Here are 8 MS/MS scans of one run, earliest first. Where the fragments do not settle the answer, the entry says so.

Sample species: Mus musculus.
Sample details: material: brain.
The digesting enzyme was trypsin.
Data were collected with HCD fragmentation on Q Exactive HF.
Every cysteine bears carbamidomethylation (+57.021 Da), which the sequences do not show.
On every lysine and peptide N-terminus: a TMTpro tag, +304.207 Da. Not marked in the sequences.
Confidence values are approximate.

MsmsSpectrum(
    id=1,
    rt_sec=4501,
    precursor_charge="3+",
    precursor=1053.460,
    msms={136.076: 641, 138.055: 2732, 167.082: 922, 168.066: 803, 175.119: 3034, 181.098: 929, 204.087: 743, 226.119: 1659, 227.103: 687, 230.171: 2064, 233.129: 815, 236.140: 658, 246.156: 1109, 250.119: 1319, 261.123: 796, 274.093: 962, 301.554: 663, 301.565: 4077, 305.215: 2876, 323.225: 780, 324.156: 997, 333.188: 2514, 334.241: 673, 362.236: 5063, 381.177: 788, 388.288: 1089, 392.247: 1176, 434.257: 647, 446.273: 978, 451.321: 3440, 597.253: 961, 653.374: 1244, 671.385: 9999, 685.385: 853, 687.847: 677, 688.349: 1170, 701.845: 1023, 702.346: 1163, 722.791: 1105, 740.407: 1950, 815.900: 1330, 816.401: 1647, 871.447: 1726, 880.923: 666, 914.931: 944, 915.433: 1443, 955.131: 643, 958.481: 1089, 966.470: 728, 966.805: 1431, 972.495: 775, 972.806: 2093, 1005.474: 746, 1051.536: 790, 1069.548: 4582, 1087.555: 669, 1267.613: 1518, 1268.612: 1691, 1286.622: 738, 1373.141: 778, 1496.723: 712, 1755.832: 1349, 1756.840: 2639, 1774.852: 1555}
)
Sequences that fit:
1) GPPEGSETM[+15.9949]PYIDES[+79.9663]PTMS[+79.9663]PQLSAR as its M+1 isotope [75%]
2) GPPEGSET[+79.9663]M[+15.9949]PYIDESPTMS[+79.9663]PQLSAR as its M+1 isotope [10%]
3) GPPEGSETM[+15.9949]PY[+79.9663]IDESPTMS[+79.9663]PQLSAR as its M+1 isotope [5%]
The site of the modification is ambiguous.
Organism: Mus musculus
Assigned peaks for the first candidate: 136.076 immonium Y | 175.119 y1 | 246.156 y2 | 305.215 cleaved tag | 324.156 PPE internal | 333.188 y3 | 334.241 a1 | 362.236 b1 | 381.177 PPEG internal | 446.273 y4 | 597.253 PPEGSE internal | 653.374 y6-H2O | 671.385 y6 | 685.385 b4 | 740.407 y7-H3PO4 | 871.447 y8-H3PO4 | 958.481 b7 | 972.495 y9-H3PO4 | 1069.548 y10-H3PO4

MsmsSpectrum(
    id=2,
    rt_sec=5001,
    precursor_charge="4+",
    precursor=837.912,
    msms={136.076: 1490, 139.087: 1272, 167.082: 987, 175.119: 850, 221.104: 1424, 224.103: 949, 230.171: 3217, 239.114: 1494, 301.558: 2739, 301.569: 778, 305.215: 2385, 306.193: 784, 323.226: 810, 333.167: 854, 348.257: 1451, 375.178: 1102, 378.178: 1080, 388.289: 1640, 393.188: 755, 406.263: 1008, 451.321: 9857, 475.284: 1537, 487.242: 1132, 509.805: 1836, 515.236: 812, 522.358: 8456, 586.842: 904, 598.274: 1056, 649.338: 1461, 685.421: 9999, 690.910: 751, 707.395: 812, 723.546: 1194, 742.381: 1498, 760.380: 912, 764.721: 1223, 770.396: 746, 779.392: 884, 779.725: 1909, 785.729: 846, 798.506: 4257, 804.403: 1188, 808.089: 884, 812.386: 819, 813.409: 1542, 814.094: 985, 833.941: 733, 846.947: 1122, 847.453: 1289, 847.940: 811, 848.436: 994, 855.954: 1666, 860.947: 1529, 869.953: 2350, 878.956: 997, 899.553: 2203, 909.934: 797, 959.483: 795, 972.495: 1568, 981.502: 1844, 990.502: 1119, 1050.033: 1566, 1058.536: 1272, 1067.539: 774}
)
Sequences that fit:
1) TS[+79.9663]SESIYSRPGSSIPGS[+79.9663]PGHTIYAK as its M+1 isotope [40%]
2) TSS[+79.9663]ESIYSRPGSSIPGS[+79.9663]PGHTIYAK as its M+1 isotope [15%]
3) TS[+79.9663]SESIYSRPGSSIPGSPGHT[+79.9663]IYAK as its M+1 isotope [10%]
4) TSSES[+79.9663]IYSRPGSSIPGS[+79.9663]PGHTIYAK as its M+1 isotope [5%]
The site of the modification is ambiguous.
Assigned peaks for the first candidate: 136.076 immonium Y | 221.104 HT-H2O internal | 239.114 HT internal | 305.215 cleaved tag | 393.188 PGHT internal | 406.263 b1 | 451.321 y1 | 475.284 b2-H3PO4 | 509.805 y6-H2O(2+) | 522.358 y2 | 586.842 y8-H2O(2+) | 649.338 b9-H3PO4(2+) | 685.421 y3 | 707.395 y11-H3PO4(2+) | 798.506 y4 | 813.409 b13-H3PO4(2+) | 869.953 b14-H3PO4(2+) | 899.553 y5 | 909.934 b14-H2O(2+)

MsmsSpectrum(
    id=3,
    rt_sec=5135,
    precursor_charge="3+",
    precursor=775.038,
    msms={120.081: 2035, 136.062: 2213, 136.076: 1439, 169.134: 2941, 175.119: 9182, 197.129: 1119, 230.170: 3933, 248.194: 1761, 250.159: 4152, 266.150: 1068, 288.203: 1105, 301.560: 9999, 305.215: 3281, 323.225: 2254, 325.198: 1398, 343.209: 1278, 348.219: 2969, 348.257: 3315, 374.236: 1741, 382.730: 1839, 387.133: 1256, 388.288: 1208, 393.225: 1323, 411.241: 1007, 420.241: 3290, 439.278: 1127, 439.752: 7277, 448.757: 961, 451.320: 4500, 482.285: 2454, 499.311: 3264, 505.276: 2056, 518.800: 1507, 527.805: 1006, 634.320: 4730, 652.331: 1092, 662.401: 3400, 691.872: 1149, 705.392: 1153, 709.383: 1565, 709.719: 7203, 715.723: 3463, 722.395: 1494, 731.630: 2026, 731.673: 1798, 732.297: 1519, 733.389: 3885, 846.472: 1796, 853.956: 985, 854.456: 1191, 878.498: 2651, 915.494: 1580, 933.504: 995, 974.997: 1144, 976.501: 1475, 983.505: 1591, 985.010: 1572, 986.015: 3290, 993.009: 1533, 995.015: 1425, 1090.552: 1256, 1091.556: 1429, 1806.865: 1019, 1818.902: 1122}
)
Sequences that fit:
1) S[+79.9663]MEVLSVTDGGS[+79.9663]PVPARR as its M+1 isotope [90%]
Mods: phosphorylation on S1 and phosphorylation on S12; Chemical formula: C85[13C]7H159N25[15N]2O36P2S; Organism: Mus musculus
Assigned peaks: 175.119 y1 | 250.159 y4(2+) | 305.215 cleaved tag | 325.198 PAR internal | 348.219 y6(2+) | 382.730 y7-H3PO4(2+) | 411.241 y8-H3PO4(2+) | 439.752 y9-H3PO4(2+) | 482.285 y4-NH3 | 499.311 y4 | 505.276 b2-H3PO4 | 634.320 b3-H3PO4 | 732.297 b3 | 733.389 b4-H3PO4 | 846.472 b5-H3PO4 | 878.498 y9-H3PO4 | 933.504 b6-H3PO4

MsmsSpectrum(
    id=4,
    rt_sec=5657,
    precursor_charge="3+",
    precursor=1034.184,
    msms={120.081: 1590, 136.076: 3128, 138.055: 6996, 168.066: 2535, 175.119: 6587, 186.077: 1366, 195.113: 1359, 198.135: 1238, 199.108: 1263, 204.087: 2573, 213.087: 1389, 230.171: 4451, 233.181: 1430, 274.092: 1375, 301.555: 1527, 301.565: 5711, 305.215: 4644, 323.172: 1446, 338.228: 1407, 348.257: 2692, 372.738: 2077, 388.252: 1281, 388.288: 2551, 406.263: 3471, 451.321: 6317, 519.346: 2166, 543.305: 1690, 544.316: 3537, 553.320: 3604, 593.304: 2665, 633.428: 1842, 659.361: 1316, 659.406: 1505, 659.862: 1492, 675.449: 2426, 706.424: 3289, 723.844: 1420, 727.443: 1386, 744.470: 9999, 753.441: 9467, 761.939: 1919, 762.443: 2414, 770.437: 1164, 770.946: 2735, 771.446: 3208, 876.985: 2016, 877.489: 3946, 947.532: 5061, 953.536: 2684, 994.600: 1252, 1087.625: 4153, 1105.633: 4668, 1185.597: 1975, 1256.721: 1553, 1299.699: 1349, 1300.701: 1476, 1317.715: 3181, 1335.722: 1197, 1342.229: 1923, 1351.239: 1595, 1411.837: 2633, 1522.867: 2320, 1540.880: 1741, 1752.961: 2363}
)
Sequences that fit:
1) TIRS[+79.9663]PYT[+79.9663]PDEPKEPIWVM[+15.9949]R as its M+1 isotope [60%]
2) TIRS[+79.9663]PY[+79.9663]TPDEPKEPIWVM[+15.9949]R as its M+1 isotope [15%]
The site of the modification is ambiguous.
Assigned peaks for the first candidate: 136.076 immonium Y | 175.119 y1 | 305.215 cleaved tag | 338.228 b3(2+) | 372.738 b4-H3PO4(2+) | 406.263 b1 | 519.346 b2 | 543.305 y4-CH4SO | 593.304 b7-H3PO4(2+) | 659.406 EPK internal | 675.449 b3 | 744.470 b4-H3PO4 | 753.441 y6-CH4SO | 1185.597 b7-H3PO4 | 1411.837 y9-CH4SO | 1540.880 y10-CH4SO | 1752.961 y12-CH4SO

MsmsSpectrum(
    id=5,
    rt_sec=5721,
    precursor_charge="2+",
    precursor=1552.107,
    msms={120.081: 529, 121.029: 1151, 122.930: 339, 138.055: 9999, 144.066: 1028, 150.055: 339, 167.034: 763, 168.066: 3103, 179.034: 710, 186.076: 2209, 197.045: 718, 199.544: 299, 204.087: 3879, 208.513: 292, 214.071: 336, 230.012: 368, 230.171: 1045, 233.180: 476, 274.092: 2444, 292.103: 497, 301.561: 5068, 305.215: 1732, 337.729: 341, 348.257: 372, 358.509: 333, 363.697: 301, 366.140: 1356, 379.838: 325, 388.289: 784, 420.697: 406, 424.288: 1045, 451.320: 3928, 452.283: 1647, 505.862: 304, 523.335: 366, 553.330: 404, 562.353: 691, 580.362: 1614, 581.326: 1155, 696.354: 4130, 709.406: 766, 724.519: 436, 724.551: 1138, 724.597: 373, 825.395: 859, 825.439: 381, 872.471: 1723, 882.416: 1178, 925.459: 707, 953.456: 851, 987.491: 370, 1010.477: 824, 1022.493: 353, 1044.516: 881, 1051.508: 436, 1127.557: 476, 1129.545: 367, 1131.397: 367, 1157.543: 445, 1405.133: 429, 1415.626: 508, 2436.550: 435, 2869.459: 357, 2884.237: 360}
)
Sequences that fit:
1) FEDEGAGFEES[+79.9663]S[+79.9663]ET[+79.9663]GDYEEK [95%]
Mods: phosphorylation on S11, phosphorylation on S12 and phosphorylation on T14; Chemical formula: C111[13C]14H184N23[15N]4O58P3; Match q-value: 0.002; Organism: Mus musculus
Assigned peaks: 120.081 immonium F | 305.215 cleaved tag | 424.288 a1 | 451.320 y1 | 452.283 b1 | 553.330 a2 | 562.353 y2-H2O | 580.362 y2 | 581.326 b2 | 696.354 b3 | 709.406 y3 | 825.395 b4 | 872.471 y4 | 882.416 b5 | 925.459 a6 | 953.456 b6 | 987.491 y5 | 1010.477 b7 | 1044.516 y6 | 1127.557 y7-H3PO4 | 1129.545 a8 | 1131.397 y16-NH3(2+) | 1157.543 b8 | 1415.626 b10

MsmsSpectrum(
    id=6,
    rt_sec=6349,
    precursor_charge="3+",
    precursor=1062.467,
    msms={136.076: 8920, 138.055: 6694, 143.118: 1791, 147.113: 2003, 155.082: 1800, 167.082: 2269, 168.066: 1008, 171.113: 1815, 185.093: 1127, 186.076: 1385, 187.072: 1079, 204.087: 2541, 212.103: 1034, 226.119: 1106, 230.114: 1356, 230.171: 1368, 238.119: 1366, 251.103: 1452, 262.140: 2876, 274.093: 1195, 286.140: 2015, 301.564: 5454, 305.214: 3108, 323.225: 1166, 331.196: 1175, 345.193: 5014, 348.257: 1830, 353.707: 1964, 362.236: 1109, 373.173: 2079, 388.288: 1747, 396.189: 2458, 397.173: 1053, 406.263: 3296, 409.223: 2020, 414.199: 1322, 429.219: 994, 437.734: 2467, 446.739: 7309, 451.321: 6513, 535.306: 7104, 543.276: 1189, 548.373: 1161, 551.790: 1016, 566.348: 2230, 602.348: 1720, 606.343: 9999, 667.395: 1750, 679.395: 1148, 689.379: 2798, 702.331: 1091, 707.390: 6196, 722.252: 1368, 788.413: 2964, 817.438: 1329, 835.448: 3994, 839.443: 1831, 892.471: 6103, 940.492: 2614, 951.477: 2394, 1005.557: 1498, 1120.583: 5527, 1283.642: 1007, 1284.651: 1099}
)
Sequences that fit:
1) LS[+79.9663]DGEYIS[+79.9663]DGEEGEDAITGDTDK as its M+1 isotope [65%]
2) LS[+79.9663]DGEY[+79.9663]ISDGEEGEDAITGDTDK as its M+1 isotope [25%]
The site of the modification is ambiguous.
Organism: Mus musculus
Assigned peaks for the first candidate: 136.076 immonium Y | 305.214 cleaved tag | 451.321 y1 | 566.348 y2 | 602.348 b3-H3PO4 | 667.395 y3 | 788.413 b5-H3PO4 | 839.443 y5 | 940.492 y6 | 951.477 b6-H3PO4

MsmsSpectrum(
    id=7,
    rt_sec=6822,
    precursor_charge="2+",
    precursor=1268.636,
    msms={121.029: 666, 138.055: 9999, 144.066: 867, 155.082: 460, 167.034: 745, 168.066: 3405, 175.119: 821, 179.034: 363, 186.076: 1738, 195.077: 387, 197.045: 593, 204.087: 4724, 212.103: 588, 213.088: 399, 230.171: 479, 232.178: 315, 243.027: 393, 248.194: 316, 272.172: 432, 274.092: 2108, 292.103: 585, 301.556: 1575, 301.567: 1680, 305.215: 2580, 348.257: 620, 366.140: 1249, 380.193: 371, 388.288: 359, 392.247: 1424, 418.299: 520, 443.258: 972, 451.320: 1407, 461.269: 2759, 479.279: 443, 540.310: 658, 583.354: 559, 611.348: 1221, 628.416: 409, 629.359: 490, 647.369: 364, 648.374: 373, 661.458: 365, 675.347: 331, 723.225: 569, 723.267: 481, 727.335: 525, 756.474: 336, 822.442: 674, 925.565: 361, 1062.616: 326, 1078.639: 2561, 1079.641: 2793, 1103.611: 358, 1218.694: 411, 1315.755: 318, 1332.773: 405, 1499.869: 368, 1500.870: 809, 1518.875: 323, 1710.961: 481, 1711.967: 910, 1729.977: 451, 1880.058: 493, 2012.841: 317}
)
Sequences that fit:
1) SS[+79.9663]PAPNPALAS[+79.9663]PGPAQLQLVR as its M+1 isotope [80%]
2) SS[+79.9663]PAPN[+0.9840]PALAS[+79.9663]PGPAQLQLVR [10%]
A deamidated peptide is hard to tell from a heavier isotope of the unmodified one.
Organism: Mus musculus
Assigned peaks for the first candidate: 175.119 y1 | 305.215 cleaved tag | 392.247 b1 | 461.269 b2-H3PO4 | 628.416 y5 | 629.359 b4-H3PO4 | 727.335 b4 | 756.474 y6 | 1078.639 y10 | 1079.641 y10 13C | 1218.694 y12-H3PO4 | 1499.869 y15-H3PO4 | 1500.870 y15-H3PO4 13C | 1710.961 y17-H3PO4 | 1711.967 y17-H3PO4 13C

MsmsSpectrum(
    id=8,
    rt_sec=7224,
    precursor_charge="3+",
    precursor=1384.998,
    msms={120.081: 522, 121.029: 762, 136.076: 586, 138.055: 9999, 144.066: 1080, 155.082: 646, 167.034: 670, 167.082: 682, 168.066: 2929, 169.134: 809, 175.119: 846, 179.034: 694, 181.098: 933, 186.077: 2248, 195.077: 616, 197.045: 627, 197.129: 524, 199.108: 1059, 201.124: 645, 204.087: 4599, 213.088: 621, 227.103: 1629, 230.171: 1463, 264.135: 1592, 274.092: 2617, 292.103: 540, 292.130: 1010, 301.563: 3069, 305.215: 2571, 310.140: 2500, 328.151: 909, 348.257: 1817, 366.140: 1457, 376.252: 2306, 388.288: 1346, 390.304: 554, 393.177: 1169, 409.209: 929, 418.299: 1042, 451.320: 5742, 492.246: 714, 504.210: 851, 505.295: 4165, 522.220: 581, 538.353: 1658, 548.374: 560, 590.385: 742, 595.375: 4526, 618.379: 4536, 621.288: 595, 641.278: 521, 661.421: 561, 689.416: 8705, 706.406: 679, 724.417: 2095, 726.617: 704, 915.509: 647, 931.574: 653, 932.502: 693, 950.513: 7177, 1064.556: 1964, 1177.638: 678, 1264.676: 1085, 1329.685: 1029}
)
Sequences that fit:
1) AELAPETTET[+79.9663]PVET[+79.9663]PETVQATDLSLNPEEGSK as its M+1 isotope [30%]
2) AELAPET[+79.9663]TETPVET[+79.9663]PETVQATDLSLNPEEGSK as its M+1 isotope [15%]
3) AELAPETTET[+79.9663]PVETPETVQAT[+79.9663]DLSLNPEEGSK as its M+1 isotope [5%]
4) AELAPETT[+79.9663]ETPVET[+79.9663]PETVQATDLSLNPEEGSK as its M+1 isotope [5%]
The site of the modification is ambiguous.
Assigned peaks for the first candidate: 169.134 PV-CO internal | 197.129 PV internal | 199.108 PE-CO internal | 201.124 TV internal | 227.103 PE internal | 305.215 cleaved tag | 310.140 PET-H2O internal | 328.151 PET internal | 348.257 a1 | 376.252 b1 | 451.320 y1 | 505.295 b2 | 538.353 y2 | 590.385 a3 | 595.375 y3 | 618.379 b3 | 661.421 a4 | 689.416 b4 | 706.406 y4-H2O | 724.417 y4 | 915.509 b6 | 932.502 y6-H2O | 950.513 y6 | 1064.556 y7 | 1177.638 y8 | 1264.676 y9 | 1329.685 b10-H3PO4